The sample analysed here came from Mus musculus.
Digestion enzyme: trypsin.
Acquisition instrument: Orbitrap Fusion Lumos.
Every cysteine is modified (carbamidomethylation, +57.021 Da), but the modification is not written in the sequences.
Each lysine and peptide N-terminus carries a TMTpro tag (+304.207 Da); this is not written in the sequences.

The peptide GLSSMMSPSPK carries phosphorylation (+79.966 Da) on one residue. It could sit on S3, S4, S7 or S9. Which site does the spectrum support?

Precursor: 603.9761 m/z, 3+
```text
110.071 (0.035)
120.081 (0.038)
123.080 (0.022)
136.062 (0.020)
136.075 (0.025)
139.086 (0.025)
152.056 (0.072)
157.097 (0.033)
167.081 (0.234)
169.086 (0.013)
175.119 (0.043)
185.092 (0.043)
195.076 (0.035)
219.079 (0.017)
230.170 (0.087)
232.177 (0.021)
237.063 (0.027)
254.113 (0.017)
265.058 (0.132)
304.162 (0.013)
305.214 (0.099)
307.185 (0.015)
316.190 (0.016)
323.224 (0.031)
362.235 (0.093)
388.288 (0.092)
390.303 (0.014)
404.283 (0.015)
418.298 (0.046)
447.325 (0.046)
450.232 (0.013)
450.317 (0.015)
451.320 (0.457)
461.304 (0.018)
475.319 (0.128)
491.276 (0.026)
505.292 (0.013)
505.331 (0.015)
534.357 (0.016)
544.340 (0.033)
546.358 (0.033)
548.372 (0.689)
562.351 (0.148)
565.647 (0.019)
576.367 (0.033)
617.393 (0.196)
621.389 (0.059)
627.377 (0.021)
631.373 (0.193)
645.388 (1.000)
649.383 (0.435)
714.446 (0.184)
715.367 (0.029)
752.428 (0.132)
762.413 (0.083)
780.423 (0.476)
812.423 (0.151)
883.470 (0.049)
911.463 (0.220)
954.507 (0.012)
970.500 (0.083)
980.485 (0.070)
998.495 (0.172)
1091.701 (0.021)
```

The modification must be on S9, not on S7, to fit y3 at 715.367, y4 at 812.423 and b7 at 998.495. Ion evidence (b4 at 649.383, b5 at 780.423 and b6 at 911.463) fits S9, not S4. Agreement with b4 at 649.383, b5 at 780.423 and b6 at 911.463 is found for S9 but not for S3. site: S9 | peptide: GLSSMMSPS(ph)PK.

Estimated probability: 99%
Fragment assignments: 548.372 [y2], 780.423 [b5], 451.320 [y1], 649.383 [b4], 167.081 [int(SP-H2O)], 911.463 [b6], 617.393 [y3-H3PO4], 631.373 [b4-H2O], 714.446 [y4-H3PO4], 998.495 [b7], 812.423 [y4], 562.351 [b3], 752.428 [a5], 265.058 [int(PS(ph))], 475.319 [b2], 305.214 [cleaved tag], 362.235 [b1], 970.500 [a7], 762.413 [b5-H2O], 980.485 [b7-H2O], 621.389 [a4], 883.470 [a6], 447.325 [a2], 185.092 [int(SP)], 157.097 [int(SP-CO)], 544.340 [b3-H2O], 715.367 [y3], 237.063 [int(PS(ph)-CO)], 219.079 [int(SM)], 534.357 [a3], 450.232 [y5^2]